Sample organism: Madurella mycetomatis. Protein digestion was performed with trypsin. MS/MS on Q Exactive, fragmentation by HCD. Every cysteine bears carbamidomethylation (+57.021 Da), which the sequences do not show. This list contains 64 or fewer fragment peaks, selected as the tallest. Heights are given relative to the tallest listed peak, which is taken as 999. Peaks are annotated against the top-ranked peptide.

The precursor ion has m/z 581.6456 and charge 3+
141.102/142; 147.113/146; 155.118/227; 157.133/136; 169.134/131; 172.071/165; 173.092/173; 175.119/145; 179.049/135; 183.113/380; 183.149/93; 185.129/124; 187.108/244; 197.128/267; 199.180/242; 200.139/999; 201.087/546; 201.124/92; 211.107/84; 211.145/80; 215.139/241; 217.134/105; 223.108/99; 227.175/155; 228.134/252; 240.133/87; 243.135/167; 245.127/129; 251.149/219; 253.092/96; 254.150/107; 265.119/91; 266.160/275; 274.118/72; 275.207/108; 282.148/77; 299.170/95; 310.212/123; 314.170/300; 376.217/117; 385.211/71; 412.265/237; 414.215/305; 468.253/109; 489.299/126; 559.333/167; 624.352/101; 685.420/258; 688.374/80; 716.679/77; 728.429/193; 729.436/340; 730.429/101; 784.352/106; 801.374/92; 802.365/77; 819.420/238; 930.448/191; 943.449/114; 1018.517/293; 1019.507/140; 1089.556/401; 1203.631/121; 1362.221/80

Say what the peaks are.
- 200.139: a2
- 1089.556: y9
- 314.170: int. LAE
- 1018.517: y8
- 228.134: b2
- 819.420: y6
- 412.265: y3
- 930.448: y7-NH3
- 559.333: y4
- 147.113: y1
- 275.207: y2
- 299.170: b3
- 211.107: b2-NH3
- 688.374: y5
- 282.148: b3-NH3

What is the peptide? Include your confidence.
  NLAELIAAQMEFHKK (confident, 99%)

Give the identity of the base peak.
The ion a2 gives the peak at m/z 200.139; it corresponds to the first 2 residues (NL), charge 1+, minus CO.

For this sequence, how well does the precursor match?
The computed m/z is 581.6468; the error is therefore -2.0 ppm.

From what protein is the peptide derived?
U6 snRNA-associated Sm-like protein LSm4 (MMYC01_203671, A0A175W8A9), residues 277 to 291.

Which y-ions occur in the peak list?
y1, y2, y3, y4, y5, y6, y8 and y9.